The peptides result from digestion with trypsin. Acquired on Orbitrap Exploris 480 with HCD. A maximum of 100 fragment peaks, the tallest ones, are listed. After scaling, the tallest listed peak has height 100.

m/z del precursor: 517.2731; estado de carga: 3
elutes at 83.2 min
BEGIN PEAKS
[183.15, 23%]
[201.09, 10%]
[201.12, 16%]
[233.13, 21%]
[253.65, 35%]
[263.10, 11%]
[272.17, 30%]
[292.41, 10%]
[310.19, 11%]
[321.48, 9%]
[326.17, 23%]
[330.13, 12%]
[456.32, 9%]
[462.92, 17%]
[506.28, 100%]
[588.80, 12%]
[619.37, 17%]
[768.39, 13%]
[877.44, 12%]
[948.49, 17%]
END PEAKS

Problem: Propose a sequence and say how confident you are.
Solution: YPIDLAEELPHPR (99%)

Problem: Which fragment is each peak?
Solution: y4 (506.28); y4++ (253.65); y2 (272.17); PID internal (326.17); a2 (233.13); y8 (948.49); y12+++ (462.92); y5 (619.37); y10++ (588.80); AEE internal (330.13); y5++ (310.19); AE internal (201.09)